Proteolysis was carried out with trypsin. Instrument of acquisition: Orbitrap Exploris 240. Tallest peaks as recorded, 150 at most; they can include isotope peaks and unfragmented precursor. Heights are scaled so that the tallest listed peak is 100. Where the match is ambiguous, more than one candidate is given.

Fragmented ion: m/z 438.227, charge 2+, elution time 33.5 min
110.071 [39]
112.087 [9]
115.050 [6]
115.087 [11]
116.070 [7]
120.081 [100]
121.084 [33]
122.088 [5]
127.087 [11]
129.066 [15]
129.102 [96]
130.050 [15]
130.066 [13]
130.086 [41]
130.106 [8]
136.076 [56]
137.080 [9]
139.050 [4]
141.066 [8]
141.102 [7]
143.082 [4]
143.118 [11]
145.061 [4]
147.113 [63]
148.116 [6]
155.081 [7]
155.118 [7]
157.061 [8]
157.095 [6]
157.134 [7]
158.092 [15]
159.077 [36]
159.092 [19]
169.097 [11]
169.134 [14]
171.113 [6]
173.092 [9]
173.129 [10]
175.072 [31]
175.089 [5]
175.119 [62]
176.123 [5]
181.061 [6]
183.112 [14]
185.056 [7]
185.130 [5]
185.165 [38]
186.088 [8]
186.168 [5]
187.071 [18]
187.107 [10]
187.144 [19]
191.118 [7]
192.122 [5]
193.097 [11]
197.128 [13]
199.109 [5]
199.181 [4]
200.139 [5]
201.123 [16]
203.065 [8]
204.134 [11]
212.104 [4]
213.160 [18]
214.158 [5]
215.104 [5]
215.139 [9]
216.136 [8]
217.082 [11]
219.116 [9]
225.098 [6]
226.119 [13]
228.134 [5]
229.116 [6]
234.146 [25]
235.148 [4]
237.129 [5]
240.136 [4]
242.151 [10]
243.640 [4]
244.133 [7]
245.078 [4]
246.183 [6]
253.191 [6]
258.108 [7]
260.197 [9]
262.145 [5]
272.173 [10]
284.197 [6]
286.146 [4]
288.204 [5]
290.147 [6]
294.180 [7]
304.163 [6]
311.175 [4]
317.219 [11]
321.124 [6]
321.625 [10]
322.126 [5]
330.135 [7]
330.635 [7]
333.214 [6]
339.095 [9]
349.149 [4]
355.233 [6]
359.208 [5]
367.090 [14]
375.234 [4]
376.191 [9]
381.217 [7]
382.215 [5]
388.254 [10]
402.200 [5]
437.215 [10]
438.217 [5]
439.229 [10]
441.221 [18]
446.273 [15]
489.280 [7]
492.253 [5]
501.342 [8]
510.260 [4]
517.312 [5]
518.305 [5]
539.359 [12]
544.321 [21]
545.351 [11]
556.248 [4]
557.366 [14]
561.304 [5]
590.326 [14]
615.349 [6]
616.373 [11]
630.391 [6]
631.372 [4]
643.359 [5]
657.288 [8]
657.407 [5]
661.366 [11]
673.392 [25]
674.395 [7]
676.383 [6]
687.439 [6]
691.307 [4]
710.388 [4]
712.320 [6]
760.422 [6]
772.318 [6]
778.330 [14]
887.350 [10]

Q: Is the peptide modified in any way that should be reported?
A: None.

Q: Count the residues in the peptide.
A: Number of residues: 9.

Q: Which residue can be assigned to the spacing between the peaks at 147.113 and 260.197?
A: The two peaks differ by 113.084; this matches leucine or isoleucine (L/I), residue mass 113.084.

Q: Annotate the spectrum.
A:
* 147.113 = y1
* 260.197 = y2
* 317.219 = y3
* 388.254 = y4
* 501.342 = y5
* 616.373 = y6
* 673.392 = y7
* 760.422 = y8
* 203.065 = b2
* 129.102 = y1-H2O
* 130.086 = y1-NH3
* 185.056 = b2-H2O
* 175.072 = a2
* 148.116 = y1 M+1
* 674.395 = y7 M+1

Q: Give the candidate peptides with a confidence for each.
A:
  DSGDLAGLK: 0.99

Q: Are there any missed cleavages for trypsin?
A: No.